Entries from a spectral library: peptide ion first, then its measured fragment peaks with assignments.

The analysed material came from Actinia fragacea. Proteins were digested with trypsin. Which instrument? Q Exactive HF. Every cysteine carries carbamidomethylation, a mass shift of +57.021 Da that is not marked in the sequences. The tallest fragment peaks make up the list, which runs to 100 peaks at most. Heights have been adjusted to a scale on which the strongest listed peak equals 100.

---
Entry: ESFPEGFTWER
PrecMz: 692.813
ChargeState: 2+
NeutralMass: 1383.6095
Mz: [100.048, 101.071, 102.055, 103.054, 104.053, 111.044, 113.060, 115.086, 120.081, 125.060, 126.055, 129.055, 129.102, 130.086, 131.070, 133.043, 133.086, 136.075, 137.059, 147.112, 155.070, 158.092, 159.091, 171.076, 173.081, 175.096, 175.119, 177.112, 181.060, 185.128, 185.165, 189.087, 195.122, 196.819, 199.071, 199.096, 199.107, 201.123, 207.112, 211.117, 211.130, 214.119, 217.082, 217.133, 221.138, 227.102, 239.148, 243.122, 245.129, 261.133, 272.124, 279.096, 283.174, 284.123, 287.149, 288.134, 300.134, 303.779, 304.161, 305.158, 316.149, 318.143, 328.129, 330.143, 331.175, 334.139, 346.139, 349.184, 350.134, 360.223, 374.169, 403.196, 431.192, 437.240, 490.240, 502.234, 511.239, 514.227, 547.287, 584.773, 591.286, 675.377, 704.390, 738.355, 775.428, 778.347, 795.376, 888.510, 906.405, 924.417, 934.395, 965.534, 1003.461, 1004.446, 1021.470, 1022.596, 1035.579, 1042.555, 1168.537, 1264.649]
abundance: [1, 1, 3, 1, 2, 10, 2, 1, 100, 4, 2, 3, 2, 2, 5, 2, 51, 7, 3, 2, 16, 2, 2, 4, 6, 1, 15, 17, 5, 1, 1, 7, 2, 1, 23, 4, 17, 1, 3, 3, 4, 1, 16, 4, 2, 24, 3, 2, 4, 1, 2, 4, 3, 10, 3, 2, 1, 2, 5, 2, 1, 2, 2, 2, 2, 1, 9, 2, 5, 1, 2, 4, 3, 2, 7, 7, 59, 2, 3, 9, 16, 4, 3, 8, 7, 2, 58, 4, 7, 39, 3, 2, 4, 4, 98, 2, 3, 2, 4, 1]
ion: [null, null, "a1", null, null, null, null, null, "F immonium", null, null, null, null, null, null, null, null, null, null, null, null, "y1-NH3", "W immonium", null, null, null, "y1", null, null, null, null, "a2", null, null, "b2-H2O", null, "int. PE-CO", null, null, null, null, null, "b2", "int. FP-CO", null, "int. PE", null, null, "int. FP", null, null, null, null, "int. PEG", null, "int. TW", null, null, "y2", null, null, null, null, null, null, "int. EGF", "b3-H2O", null, null, null, "int. FPE", null, "int. FPEG", null, "y3", "y8-H2O^2", "y8^2", null, null, "y9^2", "y4", null, null, "y5", null, "y6-NH3", "y6", null, "y7-H2O", "y7", null, null, "y8-H2O", "y8-NH3", "y8", null, null, null, "y9", null]
Match probability: 99%

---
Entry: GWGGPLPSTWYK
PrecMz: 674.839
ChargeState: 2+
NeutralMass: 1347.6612
Mz: [101.071, 115.086, 119.082, 120.081, 129.066, 129.102, 130.065, 130.086, 132.081, 136.076, 147.112, 155.081, 159.091, 170.060, 175.118, 183.113, 183.149, 184.071, 185.091, 185.129, 186.124, 187.086, 187.144, 197.128, 199.086, 200.139, 201.123, 202.082, 211.143, 212.102, 214.119, 216.100, 216.113, 227.102, 228.134, 229.117, 244.093, 244.107, 256.107, 258.089, 260.139, 268.129, 268.164, 272.171, 286.140, 288.134, 288.202, 291.109, 297.191, 299.171, 301.129, 303.780, 310.175, 317.160, 325.187, 327.202, 330.156, 345.155, 358.150, 369.188, 373.116, 382.205, 387.197, 391.196, 454.204, 472.217, 486.201, 496.257, 518.732, 542.302, 545.268, 550.261, 551.263, 597.301, 647.305, 663.341, 684.331, 700.341, 716.340, 716.843, 718.346, 779.371, 781.385, 814.478, 831.377, 845.415, 854.418, 865.410, 894.468, 902.414, 911.429, 939.400, 955.460, 991.522, 1003.464, 1021.477, 1036.454, 1048.538, 1051.489, 1105.567]
abundance: [6, 8, 4, 20, 4, 9, 19, 7, 37, 19, 13, 6, 16, 4, 25, 4, 11, 13, 4, 4, 4, 31, 6, 5, 8, 10, 6, 5, 8, 20, 4, 5, 49, 4, 10, 4, 7, 40, 10, 4, 10, 6, 4, 20, 5, 9, 5, 6, 9, 4, 7, 5, 9, 9, 4, 4, 4, 4, 10, 6, 14, 4, 20, 6, 4, 4, 4, 10, 10, 10, 4, 8, 9, 6, 4, 5, 6, 6, 6, 6, 6, 9, 100, 6, 4, 5, 8, 9, 7, 6, 4, 7, 11, 33, 18, 5, 4, 11, 6, 47]
ion: [null, null, null, null, null, "y1-H2O", null, "y1-NH3", null, "Y immonium", "y1", null, "W immonium", null, null, null, null, null, null, null, null, null, null, null, null, null, null, null, null, "int. GGP", null, null, "a2", null, null, null, null, "b2", null, null, null, "int. PST-H2O", "int. GPL", null, "int. PST", null, null, null, null, null, "b3", null, "y2", null, "int. GGPL", null, "a4", null, "b4", null, null, null, null, "y6^2", null, "int. PSTW", null, "y3", null, null, null, null, null, "y4", null, null, "y5", null, null, null, null, null, "y6", null, null, null, null, null, "y7", null, null, null, null, "y8", null, "b10-H2O", null, "y9", null, "y10"]
Match probability: 99%

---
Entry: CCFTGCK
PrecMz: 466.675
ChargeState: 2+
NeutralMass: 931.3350
Mz: [101.006, 101.071, 102.001, 110.071, 112.087, 115.087, 116.016, 120.081, 129.102, 130.086, 131.118, 133.043, 136.075, 139.050, 141.102, 144.011, 147.112, 158.092, 159.076, 161.038, 169.097, 175.119, 178.064, 179.048, 182.129, 183.112, 185.092, 187.107, 191.118, 193.097, 199.180, 200.139, 204.080, 210.802, 211.107, 213.032, 218.059, 221.128, 225.098, 230.059, 246.127, 248.160, 249.122, 254.150, 259.020, 274.122, 275.062, 276.047, 280.111, 286.151, 289.132, 293.072, 294.658, 303.059, 303.177, 304.041, 304.129, 307.143, 315.080, 319.106, 321.068, 323.170, 338.182, 354.140, 360.101, 364.164, 376.219, 377.126, 416.224, 431.235, 438.180, 444.666, 447.200, 448.163, 457.669, 457.730, 491.245, 529.272, 559.292, 569.182, 588.308, 594.269, 599.287, 612.279, 616.314, 626.203, 630.318, 659.345, 681.301, 705.341, 707.291, 746.355, 754.299, 755.286, 763.382, 772.309, 817.392, 818.396, 819.374, 834.419]
abundance: [4, 8, 8, 6, 4, 4, 15, 39, 47, 24, 14, 88, 13, 23, 73, 7, 38, 5, 6, 19, 57, 28, 100, 4, 6, 23, 4, 5, 3, 3, 3, 6, 15, 5, 5, 11, 5, 5, 6, 9, 4, 7, 7, 6, 5, 10, 6, 12, 7, 4, 7, 10, 3, 3, 6, 16, 4, 33, 5, 6, 36, 7, 4, 4, 4, 63, 4, 13, 6, 7, 4, 4, 7, 4, 14, 15, 13, 9, 7, 5, 34, 8, 4, 92, 46, 4, 4, 33, 4, 13, 8, 7, 4, 7, 94, 39, 4, 4, 7, 68]
ion: [null, null, null, null, null, null, null, "F immonium", "y1-H2O", "y1-NH3", null, "a1", null, null, null, null, "y1", null, null, null, null, null, null, null, null, null, null, null, null, null, null, null, null, null, null, null, null, null, null, null, null, null, null, null, null, null, null, null, null, null, "y2-H2O", "a2", null, "b2-H2O", null, null, null, "y2", null, "int. TGC", "b2", null, null, null, null, "y3", null, null, null, null, null, null, "y4-H2O", null, "parent-H2O^2", null, null, null, null, "b4", null, "y5-H2O", null, "y5", null, "b5", null, null, null, null, null, null, "y6-H2O", "y6-NH3", null, "y6", null, null, null, null]
Match probability: 98%

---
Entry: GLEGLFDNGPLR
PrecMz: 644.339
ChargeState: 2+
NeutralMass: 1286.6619
Mz: [101.051, 101.478, 102.055, 116.505, 120.081, 127.405, 136.075, 141.096, 143.117, 151.439, 163.637, 167.339, 168.253, 171.112, 210.742, 210.755, 210.780, 210.790, 212.187, 213.826, 216.100, 228.134, 271.560, 282.144, 300.154, 337.473, 357.175, 442.267, 519.620, 556.316, 671.342, 691.208, 734.643, 818.412, 931.491, 988.515, 1062.728, 1099.539, 1117.556, 1231.449]
abundance: [11, 10, 22, 11, 38, 11, 16, 12, 65, 9, 10, 10, 10, 44, 19, 27, 21, 24, 12, 9, 11, 11, 10, 12, 12, 12, 15, 17, 12, 40, 47, 11, 13, 100, 33, 61, 15, 15, 23, 13]
ion: [null, null, "E immonium", null, "F immonium", null, null, null, "a2", null, null, null, null, "b2", null, null, null, null, null, null, null, null, null, "b3-H2O", "b3", null, "b4", null, null, "y5", "y6", null, null, "y7", "y8", "y9", null, "y10-H2O", "y10", null]
Match probability: 99%

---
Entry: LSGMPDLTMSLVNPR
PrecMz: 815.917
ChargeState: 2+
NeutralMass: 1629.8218
Mz: [101.831, 104.053, 125.484, 126.054, 136.075, 157.133, 169.725, 173.128, 175.119, 178.561, 183.112, 185.091, 198.478, 201.122, 205.136, 213.086, 240.134, 255.145, 258.144, 272.171, 276.100, 303.769, 313.186, 326.170, 361.189, 386.214, 389.184, 408.317, 409.208, 413.929, 427.217, 427.290, 485.281, 558.256, 598.364, 612.819, 621.828, 654.799, 685.398, 917.483, 927.451, 1030.568, 1065.519, 1081.393, 1145.594, 1224.632, 1242.648, 1430.703, 1431.717, 1464.881, 1680.804]
abundance: [2, 6, 2, 3, 7, 3, 2, 5, 5, 3, 2, 4, 2, 8, 3, 21, 43, 3, 49, 14, 3, 3, 31, 12, 7, 12, 4, 3, 6, 2, 7, 3, 9, 3, 7, 3, 14, 3, 23, 37, 7, 20, 4, 3, 10, 3, 100, 3, 4, 3, 3]
ion: [null, "M immonium", null, null, null, null, null, "a2", "y1", null, "b2-H2O", "int. PD-CO", null, "b2", null, "int. PD", "b3-H2O", "y2-NH3", "b3", "y2", "int. SGM", null, null, "int. PDL", "a4", "y3", "b4", null, null, null, "int. PDLT", null, "y4", "int. PDLTM", "y5", "y11-H2O^2", "y11^2", null, "y6", "y8", null, "y9", null, null, "y10", "y11-H2O", "y11", "y13", "y13+i", null, null]
Match probability: 99%

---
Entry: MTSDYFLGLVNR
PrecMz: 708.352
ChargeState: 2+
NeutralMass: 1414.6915
Mz: [104.053, 110.071, 110.578, 110.866, 120.080, 128.126, 129.102, 132.304, 136.075, 160.079, 175.118, 188.648, 190.919, 205.100, 210.234, 215.084, 233.095, 233.214, 260.139, 286.103, 289.161, 302.114, 304.114, 313.743, 366.126, 388.229, 435.154, 459.758, 468.270, 485.808, 501.310, 558.334, 570.220, 587.801, 614.477, 671.418, 794.028, 818.485, 928.038, 981.549, 1010.115, 1028.320, 1096.570, 1129.355, 1183.604, 1257.558, 1284.652, 1388.520]
abundance: [22, 10, 6, 8, 33, 6, 9, 7, 28, 44, 16, 7, 7, 44, 53, 13, 22, 8, 12, 8, 8, 9, 12, 7, 13, 16, 14, 8, 8, 8, 8, 100, 10, 8, 9, 75, 8, 72, 8, 39, 8, 11, 29, 13, 69, 8, 17, 7]
ion: ["M immonium", null, null, null, "F immonium", null, null, null, "Y immonium", null, "y1", null, null, "a2", null, "b2-H2O", "b2", null, null, "int. TSD-H2O", "y2", "b3-H2O", "int. TSD", null, "int. SDY", "y3", "b4", null, null, null, "y4", "y5", null, null, null, "y6", null, "y7", null, "y8", null, null, "y9", null, "y10", null, "y11", null]
Match probability: 99%